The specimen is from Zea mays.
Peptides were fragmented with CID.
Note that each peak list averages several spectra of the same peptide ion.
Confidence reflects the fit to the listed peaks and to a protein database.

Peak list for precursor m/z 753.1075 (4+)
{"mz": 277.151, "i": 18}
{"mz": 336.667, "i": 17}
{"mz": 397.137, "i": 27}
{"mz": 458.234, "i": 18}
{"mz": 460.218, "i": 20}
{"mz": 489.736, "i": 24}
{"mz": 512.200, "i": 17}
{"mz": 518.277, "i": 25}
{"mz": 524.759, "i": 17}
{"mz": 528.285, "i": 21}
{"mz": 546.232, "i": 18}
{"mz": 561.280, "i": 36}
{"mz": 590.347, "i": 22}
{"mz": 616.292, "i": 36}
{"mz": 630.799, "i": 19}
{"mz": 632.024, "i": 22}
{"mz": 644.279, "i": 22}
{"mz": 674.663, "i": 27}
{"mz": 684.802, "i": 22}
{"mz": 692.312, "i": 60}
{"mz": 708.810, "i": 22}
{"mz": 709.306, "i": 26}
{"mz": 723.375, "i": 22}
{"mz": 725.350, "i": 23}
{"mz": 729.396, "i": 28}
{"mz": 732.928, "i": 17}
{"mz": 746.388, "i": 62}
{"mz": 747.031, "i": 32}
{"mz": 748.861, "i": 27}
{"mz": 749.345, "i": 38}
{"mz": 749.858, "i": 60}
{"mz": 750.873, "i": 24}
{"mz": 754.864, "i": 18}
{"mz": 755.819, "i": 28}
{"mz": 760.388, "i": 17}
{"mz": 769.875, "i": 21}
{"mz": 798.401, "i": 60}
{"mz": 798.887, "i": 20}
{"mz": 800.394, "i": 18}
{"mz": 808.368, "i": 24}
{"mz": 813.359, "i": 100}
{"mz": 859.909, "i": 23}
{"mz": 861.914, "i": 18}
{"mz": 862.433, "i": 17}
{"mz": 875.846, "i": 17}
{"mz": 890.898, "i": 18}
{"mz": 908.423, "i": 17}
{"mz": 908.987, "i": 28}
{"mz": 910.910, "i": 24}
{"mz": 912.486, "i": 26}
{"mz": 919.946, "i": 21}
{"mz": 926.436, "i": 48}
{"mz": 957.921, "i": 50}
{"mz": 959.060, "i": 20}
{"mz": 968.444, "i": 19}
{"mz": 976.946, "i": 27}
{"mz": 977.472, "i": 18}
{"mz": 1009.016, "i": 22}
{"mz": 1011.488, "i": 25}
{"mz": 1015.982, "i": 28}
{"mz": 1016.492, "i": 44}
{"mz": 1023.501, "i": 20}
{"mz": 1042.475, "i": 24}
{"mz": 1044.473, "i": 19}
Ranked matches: {"SPVDGLEDIMDNQVIC[Carbamidomethyl]SIYNLPDHHK": "90%"}
Formula: C129H201N35O44S2; Monoisotopic mass: 3008.4008 Da; Backbone bonds with an ion: 9 of 25; Order not shown by the fragments: S1-D8, D11-N12, C16-I18, Y19-N20, L21-K26
Identified fragments:
- y6+, 746.388
- y8+, 1023.501
- y11++, 692.312
- y12++, 748.861
- y13++, 798.401
- y14++, 862.433
- y16++, 976.946
- y17++, 1042.475
- b8+, 813.359
- b9+, 926.436
- y5-NH3+, 616.292
- y15-NH3++, 910.910
- y16-NH3++, 968.444
- b9-H2O+, 908.423
- internal-VIC[Carbamidomethyl]S, 460.218